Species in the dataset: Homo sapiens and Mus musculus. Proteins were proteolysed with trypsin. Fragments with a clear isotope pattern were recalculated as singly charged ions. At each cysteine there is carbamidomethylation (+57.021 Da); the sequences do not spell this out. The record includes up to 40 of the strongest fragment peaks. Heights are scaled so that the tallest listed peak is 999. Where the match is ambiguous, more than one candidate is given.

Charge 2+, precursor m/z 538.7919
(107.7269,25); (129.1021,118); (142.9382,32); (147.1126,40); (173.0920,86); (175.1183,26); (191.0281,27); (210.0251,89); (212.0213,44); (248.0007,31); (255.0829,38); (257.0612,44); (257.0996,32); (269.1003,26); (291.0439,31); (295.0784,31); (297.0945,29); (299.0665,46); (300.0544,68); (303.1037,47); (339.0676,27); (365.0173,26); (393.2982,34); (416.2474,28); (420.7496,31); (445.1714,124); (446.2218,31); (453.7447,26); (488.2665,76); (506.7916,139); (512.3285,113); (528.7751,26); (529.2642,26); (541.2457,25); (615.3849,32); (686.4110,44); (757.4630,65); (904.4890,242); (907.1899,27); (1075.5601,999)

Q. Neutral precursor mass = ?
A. Computed: 1075.569 Da. Method: (m/z − 1.00728) × 2.

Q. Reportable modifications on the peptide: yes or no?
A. Yes. The peptide carries the following: oxidation on M3.

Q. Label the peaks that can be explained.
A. y9 904.49 | precursor-64^2+ 506.79 | y1-18 129.10 | b2 173.09 | y10^2+ 488.27 | y8 757.46 | y7 686.41 | y1 147.11 | y6 615.38 | y4 416.25

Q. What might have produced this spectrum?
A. TAM[Oxidation]AAAKAPTK [99%]

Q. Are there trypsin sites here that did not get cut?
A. 1, C-terminal to K7.

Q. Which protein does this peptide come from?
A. Large ribosomal subunit protein eL24 (RPL24, P83731, Homo sapiens), residues 125 to 135; number of other genes with the same peptide: 1.

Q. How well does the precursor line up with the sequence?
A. -0.3 ppm, based on a calculated m/z of 538.7921.

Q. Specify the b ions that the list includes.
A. b2.